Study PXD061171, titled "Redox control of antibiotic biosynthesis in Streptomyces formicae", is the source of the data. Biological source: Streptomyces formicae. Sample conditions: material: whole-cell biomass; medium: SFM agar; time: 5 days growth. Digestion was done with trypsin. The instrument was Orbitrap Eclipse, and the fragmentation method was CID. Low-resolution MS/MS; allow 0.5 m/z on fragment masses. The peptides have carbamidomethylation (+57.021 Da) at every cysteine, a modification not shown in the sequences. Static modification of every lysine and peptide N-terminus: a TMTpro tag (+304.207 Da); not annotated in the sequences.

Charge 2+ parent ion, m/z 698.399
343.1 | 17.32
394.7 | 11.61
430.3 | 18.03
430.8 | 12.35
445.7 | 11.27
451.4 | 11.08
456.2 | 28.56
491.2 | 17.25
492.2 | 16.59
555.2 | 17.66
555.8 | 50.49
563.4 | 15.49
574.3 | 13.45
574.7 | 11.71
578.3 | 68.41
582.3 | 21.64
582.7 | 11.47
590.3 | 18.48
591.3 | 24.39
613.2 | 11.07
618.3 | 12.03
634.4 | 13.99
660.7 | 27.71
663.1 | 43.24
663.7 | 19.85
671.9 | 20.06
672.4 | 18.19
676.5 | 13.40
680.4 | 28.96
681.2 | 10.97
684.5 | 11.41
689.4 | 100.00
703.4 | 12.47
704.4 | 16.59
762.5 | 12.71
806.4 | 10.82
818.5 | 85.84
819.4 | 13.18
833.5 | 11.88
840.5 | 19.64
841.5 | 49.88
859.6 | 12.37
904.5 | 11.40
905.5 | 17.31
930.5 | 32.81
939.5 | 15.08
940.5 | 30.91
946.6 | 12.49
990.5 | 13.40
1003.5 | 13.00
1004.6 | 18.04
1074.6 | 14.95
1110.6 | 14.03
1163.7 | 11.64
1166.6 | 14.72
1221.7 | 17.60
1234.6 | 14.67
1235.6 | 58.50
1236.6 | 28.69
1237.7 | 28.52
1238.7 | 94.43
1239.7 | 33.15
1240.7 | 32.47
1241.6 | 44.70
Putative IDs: {"SADALAGLAFR": "99%"}
Chemical formula: C56[13C]7H103N15[15N]2O18
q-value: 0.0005
Protein match: Uncharacterized protein (KY5_1143c, A0A291Q353)
Protein positions: 902-912
Taxon: Streptomyces formicae
Measured neutral mass: 1394.783 Da
Matched peaks: 689.4: prec-H2O 2+, 818.5: y8, 578.3: b3, 1004.6: y10, 1221.7: b10, 563.4: y5, 1074.6: b9, 634.4: y6, 819.4: y8 M+1, 1003.5: b8, 762.5: b5, 833.5: b6